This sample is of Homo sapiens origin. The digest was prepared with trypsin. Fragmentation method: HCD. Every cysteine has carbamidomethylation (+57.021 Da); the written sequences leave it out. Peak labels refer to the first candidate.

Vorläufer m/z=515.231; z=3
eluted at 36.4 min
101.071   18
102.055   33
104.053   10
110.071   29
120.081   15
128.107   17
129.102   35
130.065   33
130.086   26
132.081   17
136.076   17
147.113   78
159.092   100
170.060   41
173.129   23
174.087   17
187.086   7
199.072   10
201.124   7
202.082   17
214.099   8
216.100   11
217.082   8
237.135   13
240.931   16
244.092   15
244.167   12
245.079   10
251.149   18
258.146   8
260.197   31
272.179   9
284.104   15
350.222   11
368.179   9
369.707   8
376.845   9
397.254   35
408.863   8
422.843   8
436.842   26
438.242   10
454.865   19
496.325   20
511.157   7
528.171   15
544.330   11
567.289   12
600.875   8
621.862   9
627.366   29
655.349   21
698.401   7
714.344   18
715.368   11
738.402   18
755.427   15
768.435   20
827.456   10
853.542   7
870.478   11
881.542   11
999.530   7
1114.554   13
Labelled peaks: [(159.092, "immonium W"), (147.113, "y1"), (129.102, "y1-H2O"), (397.254, "y3"), (102.055, "immonium E"), (260.197, "y2"), (110.071, "immonium H"), (627.366, "y5"), (130.086, "y1-NH3"), (496.325, "y4"), (738.402, "y6-NH3"), (101.071, "immonium Q"), (284.104, "b2-NH3"), (755.427, "y6"), (528.171, "b4-NH3"), (350.222, "internal VHL"), (104.053, "immonium M"), (369.707, "y6-NH3++")]
Hits:
  WNEDEDQMVHLK	confident
Chemical formula: C66H98N18O23S
Calculated monoisotopic mass: 1542.6773 Da
Share of listed intensity explained: 46%
Backbone bonds with an ion: 6 of 11
Species: Homo sapiens
Order not fixed by the main ion series: W1-D6